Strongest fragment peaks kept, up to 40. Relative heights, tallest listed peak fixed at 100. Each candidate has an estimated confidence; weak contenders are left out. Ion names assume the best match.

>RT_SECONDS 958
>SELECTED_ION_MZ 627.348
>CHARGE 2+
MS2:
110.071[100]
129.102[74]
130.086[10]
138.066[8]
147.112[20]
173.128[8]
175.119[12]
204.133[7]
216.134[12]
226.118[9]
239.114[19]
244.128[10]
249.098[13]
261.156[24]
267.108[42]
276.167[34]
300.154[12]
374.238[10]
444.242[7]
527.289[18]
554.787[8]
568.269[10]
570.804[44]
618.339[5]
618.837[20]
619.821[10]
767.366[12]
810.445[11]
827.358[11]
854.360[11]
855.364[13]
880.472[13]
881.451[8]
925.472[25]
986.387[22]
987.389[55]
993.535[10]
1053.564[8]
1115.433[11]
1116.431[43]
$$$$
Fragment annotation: {"147.11": "y1+ +K", "261.16": "y2+ +N", "374.24": "y3+ +L", "810.45": "y7+", "925.47": "y8+ +D", "1053.56": "y9+ +K", "527.29": "y9++", "570.80": "y10++ +S", "444.24": "b4+", "767.37": "b7+ +GHE", "993.54": "b9+ +IL", "129.10": "y1-H2O+", "130.09": "y1-NH3+", "244.13": "y2-NH3+", "173.13": "a2+", "618.34": "p-H2O++", "618.84": "p-NH3++", "216.13": "int. SK", "239.11": "int. HE-CO", "249.10": "int. HE-H2O", "267.11": "int. HE", "110.07": "H immonium"}
Interpretation: ISKDGHEILNK [99%]
Mods: none
Molecular formula: C54H92N16O18
Intensity explained: 63%
Cleavages seen: 8 of 10
Protein's organism: Nasonia vitripennis
Observed mass: 1252.681 Da

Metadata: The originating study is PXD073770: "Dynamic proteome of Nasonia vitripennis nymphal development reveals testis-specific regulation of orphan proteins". The origin of the sample is Nasonia vitripennis. Enzyme: trypsin. The mass spectrometer used for acquisition was Q Exactive HF.